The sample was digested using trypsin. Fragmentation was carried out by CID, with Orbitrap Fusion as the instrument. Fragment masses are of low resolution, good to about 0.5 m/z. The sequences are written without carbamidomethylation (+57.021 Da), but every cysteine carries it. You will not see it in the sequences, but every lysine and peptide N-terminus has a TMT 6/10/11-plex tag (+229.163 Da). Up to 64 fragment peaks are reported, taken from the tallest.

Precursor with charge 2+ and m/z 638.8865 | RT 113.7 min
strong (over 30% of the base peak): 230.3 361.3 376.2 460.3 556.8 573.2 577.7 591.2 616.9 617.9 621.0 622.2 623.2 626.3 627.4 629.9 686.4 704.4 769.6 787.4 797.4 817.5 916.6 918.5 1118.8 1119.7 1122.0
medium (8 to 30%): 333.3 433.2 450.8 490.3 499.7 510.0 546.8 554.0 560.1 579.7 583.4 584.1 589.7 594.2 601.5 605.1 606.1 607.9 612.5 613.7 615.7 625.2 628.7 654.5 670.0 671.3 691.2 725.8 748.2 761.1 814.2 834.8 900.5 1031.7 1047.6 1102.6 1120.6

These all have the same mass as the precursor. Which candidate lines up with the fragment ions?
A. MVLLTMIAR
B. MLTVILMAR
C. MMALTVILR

Choose A, MVLLTMIAR. A count of matched b and y ions gives 13 for A, 7 for B and 4 for C.

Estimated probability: 0.99
Ion assignments:
| m/z | ion |
|---|---|
| 333.3 | a1 |
| 361.3 | b1 |
| 460.3 | b2 |
| 490.3 | y4 |
| 573.2 | b3 |
| 591.2 | y5 |
| 629.9 | precursor-18^2 |
| 686.4 | b4 |
| 704.4 | y6 |
| 787.4 | b5 |
| 817.5 | y7 |
| 900.5 | b6-18 |
| 916.6 | y8 |
| 918.5 | b6 |
| 1031.7 | b7 |
| 1102.6 | b8 |